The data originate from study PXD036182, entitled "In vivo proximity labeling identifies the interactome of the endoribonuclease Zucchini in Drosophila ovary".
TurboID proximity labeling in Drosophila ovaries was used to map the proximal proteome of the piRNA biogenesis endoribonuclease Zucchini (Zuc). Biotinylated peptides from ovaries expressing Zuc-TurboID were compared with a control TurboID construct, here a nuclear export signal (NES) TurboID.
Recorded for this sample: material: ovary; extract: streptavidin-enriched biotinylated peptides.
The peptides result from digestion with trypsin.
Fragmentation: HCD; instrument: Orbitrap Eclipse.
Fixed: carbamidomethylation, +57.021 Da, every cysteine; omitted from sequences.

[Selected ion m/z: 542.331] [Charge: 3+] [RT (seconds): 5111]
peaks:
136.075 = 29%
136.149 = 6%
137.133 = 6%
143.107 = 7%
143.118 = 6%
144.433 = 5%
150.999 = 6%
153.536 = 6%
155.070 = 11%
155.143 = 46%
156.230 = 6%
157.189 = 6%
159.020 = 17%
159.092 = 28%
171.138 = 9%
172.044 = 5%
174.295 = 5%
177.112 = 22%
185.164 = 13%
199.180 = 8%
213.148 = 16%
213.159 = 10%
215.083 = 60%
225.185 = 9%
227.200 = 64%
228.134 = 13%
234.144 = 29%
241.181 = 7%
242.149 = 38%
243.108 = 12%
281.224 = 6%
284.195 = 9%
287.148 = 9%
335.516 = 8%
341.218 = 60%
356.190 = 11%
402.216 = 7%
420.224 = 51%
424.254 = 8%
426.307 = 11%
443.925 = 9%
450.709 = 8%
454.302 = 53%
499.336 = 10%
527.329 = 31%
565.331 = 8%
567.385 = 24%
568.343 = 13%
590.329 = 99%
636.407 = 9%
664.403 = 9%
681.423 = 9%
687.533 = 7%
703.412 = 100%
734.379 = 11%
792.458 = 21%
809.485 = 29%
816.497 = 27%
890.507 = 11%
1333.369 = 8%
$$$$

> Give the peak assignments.
| m/z | ion |
|---|---|
| 234.144 | y2 |
| 420.224 | y3 |
| 590.329 | y5 |
| 703.412 | y6 |
| 816.497 | y7 |
| 242.149 | b2 |
| 341.218 | b3 |
| 454.302 | b4 |
| 567.385 | b5 |
| 681.423 | b6 |
| 809.485 | b7 |
| 402.216 | y3-H2O |
| 664.403 | b6-NH3 |
| 792.458 | b7-NH3 |
| 426.307 | a4 |
| 185.164 | int VL-CO |
| 213.159 | int VL |
| 228.134 | int QV |
| 243.108 | int NQ |
| 284.195 | int LLG |
| 356.190 | int LNQ |
| 159.092 | immonium W |

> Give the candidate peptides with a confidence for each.
LQVLLNQLLGIWSK [99%]